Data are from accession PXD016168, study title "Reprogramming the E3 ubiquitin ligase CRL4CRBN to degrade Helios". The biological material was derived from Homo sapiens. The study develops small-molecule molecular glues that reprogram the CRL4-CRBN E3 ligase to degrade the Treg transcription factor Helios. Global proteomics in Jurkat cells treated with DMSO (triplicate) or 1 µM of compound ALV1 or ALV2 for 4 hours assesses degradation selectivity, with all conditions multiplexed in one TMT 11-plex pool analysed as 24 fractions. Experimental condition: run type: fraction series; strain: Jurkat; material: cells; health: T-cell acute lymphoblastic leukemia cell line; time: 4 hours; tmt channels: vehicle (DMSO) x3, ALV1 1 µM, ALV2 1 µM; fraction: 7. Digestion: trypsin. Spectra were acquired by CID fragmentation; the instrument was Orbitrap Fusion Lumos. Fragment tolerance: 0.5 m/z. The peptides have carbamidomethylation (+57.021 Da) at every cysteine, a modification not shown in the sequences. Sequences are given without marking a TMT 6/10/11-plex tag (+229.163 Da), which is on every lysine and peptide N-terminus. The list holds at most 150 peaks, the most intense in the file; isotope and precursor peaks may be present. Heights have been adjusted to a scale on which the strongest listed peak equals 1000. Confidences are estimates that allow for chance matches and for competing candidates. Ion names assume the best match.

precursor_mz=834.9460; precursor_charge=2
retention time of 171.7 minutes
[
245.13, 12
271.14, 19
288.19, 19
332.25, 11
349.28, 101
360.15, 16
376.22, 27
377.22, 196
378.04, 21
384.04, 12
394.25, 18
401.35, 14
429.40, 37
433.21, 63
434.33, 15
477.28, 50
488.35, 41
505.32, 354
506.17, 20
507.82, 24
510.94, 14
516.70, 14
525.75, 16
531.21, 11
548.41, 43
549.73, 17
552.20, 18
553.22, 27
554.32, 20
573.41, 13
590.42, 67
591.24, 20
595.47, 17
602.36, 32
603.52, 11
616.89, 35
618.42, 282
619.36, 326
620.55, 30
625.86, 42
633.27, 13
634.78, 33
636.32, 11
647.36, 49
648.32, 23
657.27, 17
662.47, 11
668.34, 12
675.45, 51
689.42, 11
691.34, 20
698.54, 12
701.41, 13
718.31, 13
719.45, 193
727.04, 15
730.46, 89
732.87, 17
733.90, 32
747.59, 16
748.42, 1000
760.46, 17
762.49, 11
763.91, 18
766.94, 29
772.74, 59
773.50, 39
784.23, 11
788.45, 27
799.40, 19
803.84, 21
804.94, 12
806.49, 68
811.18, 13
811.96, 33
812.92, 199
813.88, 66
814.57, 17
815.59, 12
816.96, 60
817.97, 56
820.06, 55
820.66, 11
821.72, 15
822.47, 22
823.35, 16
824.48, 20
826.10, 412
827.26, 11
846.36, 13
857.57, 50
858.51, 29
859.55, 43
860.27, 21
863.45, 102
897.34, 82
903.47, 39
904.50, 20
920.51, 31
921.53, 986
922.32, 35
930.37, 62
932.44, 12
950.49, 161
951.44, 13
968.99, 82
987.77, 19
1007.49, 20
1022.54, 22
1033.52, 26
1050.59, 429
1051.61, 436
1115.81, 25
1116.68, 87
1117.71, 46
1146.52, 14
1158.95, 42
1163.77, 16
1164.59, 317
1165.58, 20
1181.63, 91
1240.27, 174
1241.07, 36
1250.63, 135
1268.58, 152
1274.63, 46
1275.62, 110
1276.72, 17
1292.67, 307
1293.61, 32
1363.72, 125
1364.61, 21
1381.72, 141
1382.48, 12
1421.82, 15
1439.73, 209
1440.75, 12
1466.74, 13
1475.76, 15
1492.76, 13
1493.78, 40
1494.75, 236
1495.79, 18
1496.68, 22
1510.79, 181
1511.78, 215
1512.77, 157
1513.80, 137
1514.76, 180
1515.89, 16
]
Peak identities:
349.28,a1
377.22,b1
378.04,b1 isotope
477.28,a2
505.32,b2
506.17,b2 isotope
590.42,a3
602.36,y5-NH3
603.52,y5-NH3 isotope
618.42,b3
619.36,y5
620.55,y5 isotope
719.45,b4
730.46,y6-H2O
748.42,y6
788.45,b5-H2O
806.49,b5
826.10,prec-H2O++
863.45,y7
903.47,b6-H2O
921.53,b6
950.49,y8
951.44,y8 isotope
1022.54,a7
1050.59,b7
1051.61,y9
1164.59,y10
1165.58,y10 isotope
1181.63,b8
1250.63,b9-H2O
1268.58,b9
1274.63,y11-H2O
1275.62,y11-NH3
1276.72,y11-NH3 isotope
1292.67,y11
1293.61,y11 isotope
1363.72,b10-H2O
1381.72,b10
1494.75,b11
1495.79,b11 isotope
Top hit: FQLTSDEMSLLR (0.99)
Modified residues: only the fixed ones
Calculated mass: 1667.8755 Da
Mass error: +1.1 ppm
Explained intensity: 64%
Cleavages seen: 11 of 11
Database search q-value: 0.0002
Source protein: Conserved oligomeric Golgi complex subunit 6 (COG6, Q9Y2V7)
Protein positions: 160-171
Protein's organism: Homo sapiens
Neutral mass: 1667.877 Da
Order not fixed by the main ion series: none